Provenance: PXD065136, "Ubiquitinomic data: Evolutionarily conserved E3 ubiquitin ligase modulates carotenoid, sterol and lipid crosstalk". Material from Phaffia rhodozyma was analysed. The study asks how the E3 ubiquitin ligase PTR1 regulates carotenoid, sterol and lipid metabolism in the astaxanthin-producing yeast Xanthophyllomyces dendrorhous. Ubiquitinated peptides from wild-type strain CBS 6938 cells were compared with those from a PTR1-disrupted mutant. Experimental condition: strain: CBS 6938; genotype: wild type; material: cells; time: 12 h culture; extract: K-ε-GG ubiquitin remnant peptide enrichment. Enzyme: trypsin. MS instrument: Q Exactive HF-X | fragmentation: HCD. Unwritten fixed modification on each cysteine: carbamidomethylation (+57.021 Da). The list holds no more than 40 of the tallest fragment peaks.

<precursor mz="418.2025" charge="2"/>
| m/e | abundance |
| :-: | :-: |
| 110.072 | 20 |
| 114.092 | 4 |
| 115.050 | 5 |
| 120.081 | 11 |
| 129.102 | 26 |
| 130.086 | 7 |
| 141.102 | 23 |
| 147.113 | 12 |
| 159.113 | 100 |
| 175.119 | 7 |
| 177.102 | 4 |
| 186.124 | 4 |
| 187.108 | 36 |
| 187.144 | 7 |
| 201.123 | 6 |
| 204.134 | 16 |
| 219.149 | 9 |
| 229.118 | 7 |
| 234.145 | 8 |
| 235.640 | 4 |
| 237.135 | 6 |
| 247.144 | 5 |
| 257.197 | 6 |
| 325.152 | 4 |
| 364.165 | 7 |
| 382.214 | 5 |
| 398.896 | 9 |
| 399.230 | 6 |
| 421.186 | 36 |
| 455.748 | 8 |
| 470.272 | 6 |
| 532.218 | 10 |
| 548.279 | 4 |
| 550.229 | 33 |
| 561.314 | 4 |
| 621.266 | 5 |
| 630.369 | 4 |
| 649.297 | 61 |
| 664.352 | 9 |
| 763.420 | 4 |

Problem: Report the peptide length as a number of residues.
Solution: It has 8 residues.

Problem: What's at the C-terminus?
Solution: That is lysine (K).

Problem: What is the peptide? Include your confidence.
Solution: SVVEGCGK, secure

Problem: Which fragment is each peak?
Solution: 159.11: a2 | 649.30: y6 | 187.11: b2 | 421.19: y4 | 550.23: y5 | 129.10: y1-H2O | 204.13: y2 | 147.11: y1 | 532.22: y5-H2O | 130.09: y1-NH3 | 364.17: y3 | 229.12: VE internal | 201.12: VE-CO internal | 325.15: y6(2+) | 186.12: y2-H2O